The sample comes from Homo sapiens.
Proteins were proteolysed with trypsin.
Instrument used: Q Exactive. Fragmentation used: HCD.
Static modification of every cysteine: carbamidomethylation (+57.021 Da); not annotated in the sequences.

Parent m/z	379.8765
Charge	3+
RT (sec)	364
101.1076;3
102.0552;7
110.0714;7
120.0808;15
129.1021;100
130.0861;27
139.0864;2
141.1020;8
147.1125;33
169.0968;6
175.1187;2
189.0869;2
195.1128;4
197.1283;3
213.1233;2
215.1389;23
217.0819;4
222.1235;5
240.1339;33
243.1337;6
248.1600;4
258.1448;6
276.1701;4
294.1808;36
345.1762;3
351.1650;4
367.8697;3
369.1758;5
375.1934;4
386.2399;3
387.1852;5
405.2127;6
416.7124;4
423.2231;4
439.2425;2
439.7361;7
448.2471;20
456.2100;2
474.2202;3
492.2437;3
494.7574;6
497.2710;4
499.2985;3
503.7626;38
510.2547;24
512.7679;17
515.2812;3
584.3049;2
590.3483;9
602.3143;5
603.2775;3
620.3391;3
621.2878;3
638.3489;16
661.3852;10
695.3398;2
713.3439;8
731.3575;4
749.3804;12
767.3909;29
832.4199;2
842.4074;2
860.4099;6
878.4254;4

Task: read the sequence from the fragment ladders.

The precursor, m/z 379.8765 with charge state 3+, has neutral mass 1136.608 Da.

Beginning at water plus a proton (19.018), read the y ions from the C-terminus:
y1 147.1125: +128.0947 = K
y2 294.1808: +147.0683 = F
y3 423.2231: +129.0423 = E
y4 510.2547: +87.0316 = S
y5 638.3489: +128.0942 = K
y6 767.3909: +129.0420 = E
Beyond the last y ion, up to the whole peptide (MH+): 370.22 = a stretch of undetermined residues

Result: [gap 370.22]EKSEFK, incomplete where a mass is shown.

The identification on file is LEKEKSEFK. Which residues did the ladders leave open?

370.22 = LEK (calculated 370.222)
Calculated mass 1136.608 Da; observed 1136.608 Da.

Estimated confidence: 0.99
Labelled peaks: y1 +K (147.11); y2 +F (294.18); y3 +E (423.22); y4 +S (510.25); y5 +K (638.35); y6 +E (767.39); y7^2 +K (448.25); y8^2 +E (512.77); b2 +LE (243.13); y1-18 (129.10); y1-17 (130.09); y2-18 (276.17); y3-18 (405.21); y4-18 (492.24); y5-18 (620.34); y6-18 (749.38); y6-18^2 (375.19); y7-18^2 (439.24); y7-17^2 (439.74); y8-18^2 (503.76); a2 (215.14); internal SE-28 (189.09); internal SE (217.08); internal EK-18 (240.13); internal EK (258.14); internal EKS (345.18); internal EKE-18 (369.18); internal KEK (386.24); internal EKE (387.19); internal EKSE (474.22); internal EKEK (515.28); imm K (101.11); imm E (102.06); imm F (120.08)